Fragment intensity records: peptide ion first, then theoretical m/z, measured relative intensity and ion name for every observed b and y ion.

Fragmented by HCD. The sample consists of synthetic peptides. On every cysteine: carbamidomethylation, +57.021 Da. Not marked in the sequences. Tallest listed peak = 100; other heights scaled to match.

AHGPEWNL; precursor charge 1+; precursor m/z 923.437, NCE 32
852.400 | 62 "y7"
792.342 | 58 "b7"
715.341 | 81 "y6"
678.299 | 89 "b6"
658.320 | 61 "y5"
561.267 | 4 "y4"
492.220 | 67 "b5"
432.224 | 36 "y3"
266.125 | 64 "b3"
246.145 | 13 "y2"
209.103 | 100 "b2"

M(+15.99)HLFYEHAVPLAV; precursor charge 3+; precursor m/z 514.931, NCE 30
1144.524 | 24 "b9"
1045.456 | 8 "b8"
974.419 | 3 "b7"
837.360 | 7 "b6"
713.353 | 4 "b12++"
708.317 | 1 "b5"
677.834 | 15 "b11++"
621.292 | 17 "b10++"
572.766 | 100 "b9++"
545.254 | 3 "b4"
523.232 | 97 "b8++"
487.713 | 44 "b7++"
398.186 | 6 "b3"
302.207 | 5 "y3"
285.102 | 10 "b2"
189.123 | 27 "y2"
118.086 | 51 "y1"

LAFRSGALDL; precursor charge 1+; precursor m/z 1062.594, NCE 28
949.510 | 57 "y9"
931.500 | 100 "b9"
816.473 | 7 "b8"
731.405 | 2 "y7"
703.389 | 2 "b7"
488.298 | 8 "b4"

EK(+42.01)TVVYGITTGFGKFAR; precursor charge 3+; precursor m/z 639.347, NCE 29
1416.763 | 3 "y13"
1317.695 | 9 "y12"
1154.632 | 21 "y11"
1097.610 | 4 "y10"
984.526 | 46 "y9"
883.478 | 28 "y8"
819.425 | 5 "b7"
808.943 | 44 "y15++"
782.431 | 29 "y7"
758.420 | 27 "y14++"
725.409 | 10 "y6"
708.885 | 74 "y13++"
659.351 | 100 "y12++"
599.340 | 4 "b5"
577.819 | 47 "y11++"
549.309 | 11 "y10++"
521.319 | 1 "y4"
500.271 | 5 "b4"
492.767 | 27 "y9++"
442.243 | 10 "y8++"
401.203 | 12 "b3"
393.224 | 9 "y3"
391.719 | 4 "y7++"
300.155 | 25 "b2"
246.156 | 3 "y2"
175.119 | 6 "y1"

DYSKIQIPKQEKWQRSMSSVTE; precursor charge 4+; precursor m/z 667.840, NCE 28
1210.623 | 3 "b20++"
1161.089 | 11 "b19++"
1152.112 | 5 "y19++"
965.021 | 3 "b15++"
910.952 | 3 "y15++"
886.970 | 3 "b14++"
848.451 | 11 "b7"
841.100 | 41 "b21+++"
807.418 | 73 "b20+++"
797.421 | 9 "y20+++"
774.395 | 61 "b19+++"
745.384 | 8 "b18+++"
735.367 | 9 "b6"
729.901 | 5 "b12++"
716.374 | 5 "b17+++"
607.309 | 8 "b5"
494.225 | 3 "b4"
366.130 | 3 "b3"
279.098 | 8 "b2"
249.108 | 100 "y2"
148.060 | 77 "y1"

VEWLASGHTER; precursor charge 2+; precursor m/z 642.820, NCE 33
1185.565 | 4 "y10"
1056.522 | 35 "y9"
870.443 | 49 "y8"
757.359 | 100 "y7"
686.322 | 45 "y6"
599.290 | 18 "y5"
593.286 | 4 "y10++"
542.268 | 6 "y4"
528.765 | 9 "y9++"
528.282 | 3 "b4"
435.725 | 5 "y8++"
415.198 | 26 "b3"
405.209 | 5 "y3"
379.183 | 5 "y7++"
343.664 | 2 "y6++"
304.162 | 2 "y2"
229.118 | 22 "b2"
175.119 | 8 "y1"

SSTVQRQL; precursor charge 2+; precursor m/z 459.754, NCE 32
831.468 | 5 "y7"
787.406 | 3 "b7"
744.436 | 51 "y6"
659.347 | 5 "b6"
643.389 | 56 "y5"
544.320 | 100 "y4"
416.262 | 18 "y3"
394.206 | 1 "b7++"
322.198 | 6 "y5++"
276.119 | 3 "b3"
260.160 | 2 "y2"
175.071 | 15 "b2"
132.102 | 6 "y1"

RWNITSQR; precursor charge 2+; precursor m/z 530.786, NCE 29
904.464 | 100 "y7"
886.453 | 50 "b7"
758.394 | 25 "b6"
718.384 | 50 "y6"
671.362 | 50 "b5"
570.315 | 50 "b4"
175.119 | 75 "y1"

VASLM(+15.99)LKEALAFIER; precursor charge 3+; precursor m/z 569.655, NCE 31
1189.694 | 6 "y10"
1143.644 | 2 "b11"
1076.610 | 11 "y9"
1072.607 | 2 "b10"
959.523 | 14 "b9"
948.515 | 23 "y8"
888.486 | 4 "b8"
819.472 | 12 "y7"
804.445 | 74 "y14++"
768.926 | 100 "y13++"
748.435 | 16 "y6"
725.410 | 12 "y12++"
702.402 | 2 "b13++"
668.868 | 21 "y11++"
635.351 | 52 "y5"
631.348 | 2 "b6"
595.351 | 2 "y10++"
564.314 | 43 "y4"
538.809 | 5 "y9++"
536.807 | 2 "b10++"
518.264 | 3 "b5"
480.265 | 4 "b9++"
444.747 | 2 "b8++"
417.246 | 19 "y3"
318.179 | 1 "y5++"
304.162 | 6 "y2"
282.661 | 6 "y4++"
258.145 | 5 "b3"
175.119 | 9 "y1"
171.113 | 33 "b2"

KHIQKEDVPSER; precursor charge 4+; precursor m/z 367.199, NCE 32
879.468 | 3 "b7"
764.441 | 1 "b6"
635.399 | 2 "b5"
587.315 | 2 "y5"
507.304 | 7 "b4"
489.772 | 4 "b8++"
488.246 | 89 "y4"
440.238 | 13 "b7++"
431.226 | 2 "b11+++"
391.194 | 100 "y3"
382.724 | 2 "b6++"
320.498 | 1 "y8+++"
318.203 | 1 "b5++"
304.162 | 17 "y2"
293.828 | 3 "b7+++"
266.161 | 9 "b2"
244.627 | 31 "y4++"
190.126 | 3 "b3++"
175.119 | 45 "y1"

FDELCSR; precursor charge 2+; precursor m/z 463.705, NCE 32
779.335 | 100 "y6"
664.308 | 99 "y5"
535.266 | 54 "y4"
422.182 | 46 "y3"
392.145 | 10 "b3"
263.103 | 38 "b2"
262.151 | 13 "y2"
175.119 | 9 "y1"

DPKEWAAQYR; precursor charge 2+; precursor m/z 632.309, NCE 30
1051.532 | 8 "y8"
923.437 | 58 "y7"
794.394 | 44 "y6"
656.304 | 1 "b5"
608.315 | 21 "y5"
574.796 | 100 "y9++"
537.278 | 10 "y4"
526.270 | 26 "y8++"
470.225 | 6 "b4"
466.241 | 3 "y3"
341.182 | 4 "b3"
338.182 | 3 "y2"
213.087 | 4 "b2"
175.119 | 3 "y1"